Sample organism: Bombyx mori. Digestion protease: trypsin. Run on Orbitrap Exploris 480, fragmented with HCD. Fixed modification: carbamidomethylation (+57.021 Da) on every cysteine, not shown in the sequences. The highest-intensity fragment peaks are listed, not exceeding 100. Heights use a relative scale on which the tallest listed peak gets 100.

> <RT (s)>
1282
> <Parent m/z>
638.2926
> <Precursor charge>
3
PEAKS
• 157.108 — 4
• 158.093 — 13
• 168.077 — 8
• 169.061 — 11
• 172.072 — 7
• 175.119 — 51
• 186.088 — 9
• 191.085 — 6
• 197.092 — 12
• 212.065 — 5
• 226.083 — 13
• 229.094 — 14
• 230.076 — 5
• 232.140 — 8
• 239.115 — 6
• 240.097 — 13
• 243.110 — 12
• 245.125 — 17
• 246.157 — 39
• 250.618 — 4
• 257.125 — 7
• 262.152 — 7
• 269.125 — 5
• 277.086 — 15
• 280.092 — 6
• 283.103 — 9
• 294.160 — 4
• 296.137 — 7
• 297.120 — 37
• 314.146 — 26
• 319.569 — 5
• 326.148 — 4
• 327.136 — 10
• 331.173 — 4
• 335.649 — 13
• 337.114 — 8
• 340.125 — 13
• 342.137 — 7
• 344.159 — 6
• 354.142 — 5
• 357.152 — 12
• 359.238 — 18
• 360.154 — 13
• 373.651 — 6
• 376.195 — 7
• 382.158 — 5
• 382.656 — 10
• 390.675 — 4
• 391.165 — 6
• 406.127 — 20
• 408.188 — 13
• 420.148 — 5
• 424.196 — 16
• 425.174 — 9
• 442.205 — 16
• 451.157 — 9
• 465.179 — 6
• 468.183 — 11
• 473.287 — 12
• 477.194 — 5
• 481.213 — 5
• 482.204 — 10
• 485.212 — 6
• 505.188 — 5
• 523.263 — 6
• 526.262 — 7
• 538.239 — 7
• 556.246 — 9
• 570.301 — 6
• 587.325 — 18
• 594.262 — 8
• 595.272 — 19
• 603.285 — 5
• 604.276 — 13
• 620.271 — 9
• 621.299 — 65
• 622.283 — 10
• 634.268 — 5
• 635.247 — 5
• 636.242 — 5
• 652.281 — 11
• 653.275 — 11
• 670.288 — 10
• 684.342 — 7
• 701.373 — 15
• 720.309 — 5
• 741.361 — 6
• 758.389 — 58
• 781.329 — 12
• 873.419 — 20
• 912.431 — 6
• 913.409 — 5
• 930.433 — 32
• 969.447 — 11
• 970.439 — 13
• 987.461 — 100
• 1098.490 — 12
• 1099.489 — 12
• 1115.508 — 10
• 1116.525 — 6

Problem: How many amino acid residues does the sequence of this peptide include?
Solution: 19 residues in total.

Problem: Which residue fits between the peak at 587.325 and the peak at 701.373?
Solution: The gap is 114.048, which matches asparagine (N), residue mass 114.043.

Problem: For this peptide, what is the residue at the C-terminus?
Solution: Arginine (R).

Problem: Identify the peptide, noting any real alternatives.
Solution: QGQQGGNQQGGN[+0.9840]GNNNIAR (99%)

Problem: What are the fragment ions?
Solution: 987.461 y10 | 758.389 y7 | 175.119 y1 | 246.157 y2 | 297.120 b3-NH3 | 930.433 y9 | 314.146 b3 | 873.419 y8 | 587.325 y5 | 359.238 y3 | 424.196 b4-H2O | 442.205 b4 | 701.373 y6 | 229.094 internal NN | 970.439 y10-NH3 | 158.093 a2 | 473.287 y4 | 1099.489 y11-NH3 M+1 | 781.329 b8-NH3 | 243.110 internal NQ | 1098.490 y11-NH3 | 357.152 internal QGGN | 169.061 b2-NH3 | 652.281 b7-H2O | 653.275 b7-NH3 | 622.283 y12^2+ | 482.204 b5-NH3 | 1115.508 y11 | 670.288 b7 | 425.174 b4-NH3 | 186.088 b2 | 556.246 b6 | 168.077 b2-H2O | 172.072 internal GN | 538.239 b6-H2O | 257.125 internal QQ | 684.342 y6-NH3 | 296.137 b3-H2O | 570.301 y5-NH3 | 741.361 y7-NH3 | 481.213 b5-H2O | 230.076 internal GGN[+0.9840] | 913.409 y9-NH3 | 157.108 y1-H2O

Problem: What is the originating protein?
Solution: Cuticle protein (A0A8R2R2C0), residues 154 to 172; it is shared, with other genes numbering 3.

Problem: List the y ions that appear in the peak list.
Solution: y1, y2, y3, y4, y5, y6, y7, y8, y9, y10, y11 and y12.

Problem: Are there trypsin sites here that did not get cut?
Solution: Zero.